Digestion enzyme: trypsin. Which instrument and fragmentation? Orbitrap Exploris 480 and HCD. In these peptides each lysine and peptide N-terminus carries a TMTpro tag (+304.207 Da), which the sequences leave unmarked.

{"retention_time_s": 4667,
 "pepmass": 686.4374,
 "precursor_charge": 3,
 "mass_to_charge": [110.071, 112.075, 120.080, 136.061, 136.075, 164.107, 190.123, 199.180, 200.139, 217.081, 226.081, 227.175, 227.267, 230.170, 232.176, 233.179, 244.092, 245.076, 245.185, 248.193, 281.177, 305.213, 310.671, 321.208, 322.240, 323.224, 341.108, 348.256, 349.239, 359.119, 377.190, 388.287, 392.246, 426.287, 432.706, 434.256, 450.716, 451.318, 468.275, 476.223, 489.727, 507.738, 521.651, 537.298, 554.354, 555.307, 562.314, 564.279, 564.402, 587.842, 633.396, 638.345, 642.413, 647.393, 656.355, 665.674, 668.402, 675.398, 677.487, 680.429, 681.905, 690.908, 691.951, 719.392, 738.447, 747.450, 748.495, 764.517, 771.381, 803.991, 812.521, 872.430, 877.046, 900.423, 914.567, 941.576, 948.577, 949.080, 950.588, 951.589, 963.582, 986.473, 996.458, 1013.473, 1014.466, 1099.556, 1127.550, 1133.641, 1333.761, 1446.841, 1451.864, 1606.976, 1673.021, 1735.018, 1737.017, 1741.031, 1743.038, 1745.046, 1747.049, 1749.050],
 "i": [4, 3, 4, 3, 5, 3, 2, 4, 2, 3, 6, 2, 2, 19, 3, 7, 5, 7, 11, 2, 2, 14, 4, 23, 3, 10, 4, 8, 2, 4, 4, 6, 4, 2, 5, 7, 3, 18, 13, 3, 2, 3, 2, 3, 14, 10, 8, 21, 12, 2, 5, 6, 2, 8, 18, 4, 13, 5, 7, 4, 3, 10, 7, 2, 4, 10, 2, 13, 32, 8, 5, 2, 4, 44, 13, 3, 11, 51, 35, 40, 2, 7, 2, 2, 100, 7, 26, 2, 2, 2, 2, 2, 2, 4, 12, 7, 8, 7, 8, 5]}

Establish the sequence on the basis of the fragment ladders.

The precursor is at m/z 686.4374, its charge is 3+, and its neutral mass is 2056.290 Da.

y ladder from the C-terminus, baseline water + proton = 19.018:
y1 451.318: +432.300 = K(+304.21)
y2 564.402: +113.084 = L/I
y3 677.487: +113.085 = L/I
y4 764.517: +87.030 = S
y5 950.588: +186.071 = W
Subtract the last y ion from the whole peptide (MH+): 1106.71 = unidentified residues

b ladder as read from the N-terminus, with a proton (1.007) as the base:
b1 434.256: +433.249 = E with the terminal +304.21
b2 562.314: +128.058 = Q
b3 675.398: +113.084 = L/I
b? 1606.976: +931.578 = unidentified residues
Gap from the last b ion to MH+ - H2O: 432.31 = K(+304.21)

Between the cleavages of b 675.398 and y 950.588, by the precursor mass: 432.32 = K(+304.21)

So the match is EQIKWSLLK, and its mass works out to 2056.287 Da. The mass differences alone cannot distinguish L from I.

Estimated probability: 0.99
Fragment assignments:
951.589 y5 M+1
950.588 y5
451.318 y1
305.213 whole tag
554.354 b4^2+
764.517 y4
564.402 y2
747.450 b7^2+
690.908 b6^2+
803.991 b8^2+
647.393 b5^2+
562.314 b2
691.951 y6^2+
434.256 b1
677.487 y3
812.521 y8^2+
675.398 b3
680.429 parent-H2O^3+
738.447 b7-H2O^2+
681.905 b6-H2O^2+
748.495 y7^2+
1606.976 b8